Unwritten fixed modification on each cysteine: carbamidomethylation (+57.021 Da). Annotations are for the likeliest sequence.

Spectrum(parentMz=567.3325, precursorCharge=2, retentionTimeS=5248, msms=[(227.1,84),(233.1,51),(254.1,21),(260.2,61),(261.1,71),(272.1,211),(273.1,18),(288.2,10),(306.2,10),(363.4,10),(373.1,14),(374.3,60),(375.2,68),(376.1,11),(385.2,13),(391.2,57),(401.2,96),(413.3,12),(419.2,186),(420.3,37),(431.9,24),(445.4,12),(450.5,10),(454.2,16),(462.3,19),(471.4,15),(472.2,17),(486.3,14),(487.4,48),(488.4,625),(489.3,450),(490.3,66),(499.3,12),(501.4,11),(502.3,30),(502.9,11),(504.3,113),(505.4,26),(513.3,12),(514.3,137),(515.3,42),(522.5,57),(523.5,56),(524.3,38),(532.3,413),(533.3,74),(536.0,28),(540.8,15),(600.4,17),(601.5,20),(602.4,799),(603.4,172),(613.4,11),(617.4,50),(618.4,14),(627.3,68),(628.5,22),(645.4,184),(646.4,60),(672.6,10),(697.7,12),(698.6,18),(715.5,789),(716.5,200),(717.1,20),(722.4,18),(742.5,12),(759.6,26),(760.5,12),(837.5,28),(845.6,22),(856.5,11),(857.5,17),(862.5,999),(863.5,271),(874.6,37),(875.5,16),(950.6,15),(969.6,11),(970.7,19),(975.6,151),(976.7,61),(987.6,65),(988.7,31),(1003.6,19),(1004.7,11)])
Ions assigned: 254.1 [b3-H2O], 260.2 [y2], 272.1 [b3], 375.2 [y3], 376.1 [y3 iso1], 391.2 [a4], 401.2 [b4-H2O], 419.2 [b4], 420.3 [b4 iso1], 431.9 [y7²⁺], 488.4 [y8²⁺], 489.3 [y4], 490.3 [y4 iso1], 504.3 [a5], 514.3 [b5-H2O], 515.3 [b5-H2O iso1], 532.3 [b5], 533.3 [b5 iso1], 602.4 [y5], 603.4 [y5 iso1], 617.4 [a6], 645.4 [b6], 646.4 [b6 iso1], 715.5 [y6], 716.5 [y6 iso1], 759.6 [b7], 760.5 [b7 iso1], 845.6 [y7-NH3], 862.5 [y7], 863.5 [y7 iso1], 874.6 [b8], 875.5 [b8 iso1], 975.6 [y8], 976.7 [y8 iso1], 987.6 [b9], 988.7 [b9 iso1]
Rank 1: SAIFLINDLK
Probability: 99%
Formula: C53H88N12O15
Monoisotopic mass: 1132.6492 Da
Error: +1.1 ppm
Explained intensity: 85%
Backbone bonds with an ion: 8 of 9
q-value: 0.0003
Species: Mesomycoplasma hyopneumoniae
Residues whose order the peaks leave open: S1-A2

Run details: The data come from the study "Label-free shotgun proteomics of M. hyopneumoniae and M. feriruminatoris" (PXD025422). The study's record names Mesomycoplasma hyopneumoniae 232 and Mycoplasma feriruminatoris. Recorded for this sample: strain: 232; material: cells; medium: Hayflick medium without glucose with 0.5% sodium pyruvate; time: 48 h growth. Enzymatic digestion was performed using trypsin. Peptides were fragmented with CID and the spectra were recorded on LTQ Orbitrap Velos. Fragments were measured at unit resolution, so match them within 0.5 m/z.